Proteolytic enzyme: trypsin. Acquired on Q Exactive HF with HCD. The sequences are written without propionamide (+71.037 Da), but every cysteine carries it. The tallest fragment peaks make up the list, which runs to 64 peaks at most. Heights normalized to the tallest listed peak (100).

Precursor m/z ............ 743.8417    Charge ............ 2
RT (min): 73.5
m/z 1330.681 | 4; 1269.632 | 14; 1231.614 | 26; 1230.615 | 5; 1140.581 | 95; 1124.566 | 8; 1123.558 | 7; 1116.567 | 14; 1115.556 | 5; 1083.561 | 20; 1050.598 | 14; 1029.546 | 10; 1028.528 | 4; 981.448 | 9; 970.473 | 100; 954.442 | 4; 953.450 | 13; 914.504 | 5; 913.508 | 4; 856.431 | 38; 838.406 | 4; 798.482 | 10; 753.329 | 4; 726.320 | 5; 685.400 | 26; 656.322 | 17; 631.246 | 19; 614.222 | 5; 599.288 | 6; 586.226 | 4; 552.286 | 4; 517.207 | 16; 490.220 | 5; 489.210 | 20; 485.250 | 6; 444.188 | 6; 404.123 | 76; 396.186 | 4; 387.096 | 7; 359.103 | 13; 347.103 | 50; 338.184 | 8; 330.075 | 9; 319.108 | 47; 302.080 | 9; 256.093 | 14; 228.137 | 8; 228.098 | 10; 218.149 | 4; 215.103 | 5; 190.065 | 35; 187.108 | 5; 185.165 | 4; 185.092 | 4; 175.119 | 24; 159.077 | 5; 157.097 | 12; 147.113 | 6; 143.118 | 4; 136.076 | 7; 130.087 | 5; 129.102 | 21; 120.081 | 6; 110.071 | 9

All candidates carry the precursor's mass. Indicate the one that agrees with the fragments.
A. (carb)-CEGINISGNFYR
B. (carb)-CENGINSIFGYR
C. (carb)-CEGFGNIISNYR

The peptide is (carb)-CEGINISGNFYR (A). Count the b and y ions that match: 14 for A, 7 for B and 7 for C.

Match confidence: strong
Assignments: y1 (175.119), y2 (338.184), y3 (485.250), y4 (599.288), y5 (656.322), y7 (856.431), y8 (970.473), y9 (1083.561), y10 (1140.581), y11 (1269.632), b2 (347.103), b3 (404.123), b4 (517.207), b5 (631.246), y8-NH3 (953.450), y10-NH3 (1123.558), b5-NH3 (614.222), b6-H2O (726.320), a1 (190.065), a2 (319.108), a4 (489.210), imm F (120.081), imm Y (136.076), y10-NH3 M+1 (1124.566)